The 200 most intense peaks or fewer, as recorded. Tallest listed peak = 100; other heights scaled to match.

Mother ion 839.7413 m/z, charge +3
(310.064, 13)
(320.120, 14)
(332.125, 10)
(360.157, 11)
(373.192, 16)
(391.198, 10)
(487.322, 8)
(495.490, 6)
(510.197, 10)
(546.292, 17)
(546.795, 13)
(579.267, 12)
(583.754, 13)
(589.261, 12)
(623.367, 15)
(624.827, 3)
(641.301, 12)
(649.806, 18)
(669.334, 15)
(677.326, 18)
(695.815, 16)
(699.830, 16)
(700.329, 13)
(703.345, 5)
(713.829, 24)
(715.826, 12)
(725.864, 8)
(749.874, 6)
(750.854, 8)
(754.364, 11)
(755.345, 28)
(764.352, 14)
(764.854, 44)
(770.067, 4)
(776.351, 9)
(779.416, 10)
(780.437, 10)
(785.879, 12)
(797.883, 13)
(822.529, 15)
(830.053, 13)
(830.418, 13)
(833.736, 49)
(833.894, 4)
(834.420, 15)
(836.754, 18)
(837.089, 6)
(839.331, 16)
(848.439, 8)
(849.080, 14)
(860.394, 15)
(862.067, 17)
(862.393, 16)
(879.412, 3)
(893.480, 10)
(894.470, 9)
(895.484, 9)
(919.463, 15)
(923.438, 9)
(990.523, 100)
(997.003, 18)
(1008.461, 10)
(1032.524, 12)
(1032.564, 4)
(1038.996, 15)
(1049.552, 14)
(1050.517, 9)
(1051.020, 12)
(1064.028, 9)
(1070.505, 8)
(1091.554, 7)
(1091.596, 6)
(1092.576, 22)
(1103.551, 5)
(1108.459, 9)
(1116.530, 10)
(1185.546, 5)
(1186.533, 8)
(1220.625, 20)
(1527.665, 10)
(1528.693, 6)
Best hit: FDGVPHESISDLETPNYENILK (prob. 90%)
Mass error: -2.0 ppm
Matched intensity: 31%
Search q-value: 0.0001
Assigned peaks:
320.120 b3
487.322 y4
546.292 y9²⁺
546.795 y9²⁺ isotope
583.754 b11-H2O²⁺
713.829 b13²⁺
755.345 b14-H2O²⁺
764.352 b14²⁺
779.416 y6
833.736 p-H2O³⁺
893.480 y7
990.523 y8
1091.554 y9
1220.625 y10
1527.665 b14

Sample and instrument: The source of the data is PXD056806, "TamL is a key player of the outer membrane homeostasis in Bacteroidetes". This sample is of Flavobacterium johnsoniae origin. The proteins were cleaved with trypsin. Instrument | timsTOF Pro.